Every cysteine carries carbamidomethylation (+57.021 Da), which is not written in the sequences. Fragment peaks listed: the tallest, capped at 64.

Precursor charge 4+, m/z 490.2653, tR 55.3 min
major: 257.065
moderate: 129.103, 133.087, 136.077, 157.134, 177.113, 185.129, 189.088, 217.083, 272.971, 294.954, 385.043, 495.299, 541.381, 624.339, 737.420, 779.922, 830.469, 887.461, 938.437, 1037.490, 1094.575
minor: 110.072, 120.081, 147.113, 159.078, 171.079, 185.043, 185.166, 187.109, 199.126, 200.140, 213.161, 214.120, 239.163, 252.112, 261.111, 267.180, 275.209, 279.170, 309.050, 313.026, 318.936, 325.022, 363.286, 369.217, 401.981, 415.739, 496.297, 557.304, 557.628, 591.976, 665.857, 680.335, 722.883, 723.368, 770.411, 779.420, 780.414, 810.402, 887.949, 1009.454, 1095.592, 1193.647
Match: LASELNHVQ[Deamidated]EVLEGYKK
Estimated probability: 0.99
Next best: none
Modifications: deamidation on Q9
Elemental formula: C87H140N22O29
Calculated mass: 1957.0157 Da
Error: +8.4 ppm
Explained intensity: 36%
Observed mass: 1957.032 Da
Ion assignments:
| m/z | ion |
|---|---|
| 147.113 | y1+ |
| 275.209 | y2+ |
| 495.299 | y4+ |
| 624.339 | y5+ |
| 737.420 | y6+ |
| 369.217 | y6++ |
| 1094.575 | y9+ |
| 1193.647 | y10+ |
| 665.857 | y11++ |
| 722.883 | y12++ |
| 779.420 | y13++ |
| 887.461 | y15++ |
| 591.976 | y15+++ |
| 185.129 | b2+ |
| 129.103 | y1-H2O+ |
| 770.411 | y13-H2O++ |
| 723.368 | b13-H2O++ |
| 157.134 | a2+ |
| 110.072 | imm. H |
| 136.077 | imm. Y |

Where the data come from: The sample was sourced from Homo sapiens. The sample was digested using trypsin. Fragmentation mode: HCD.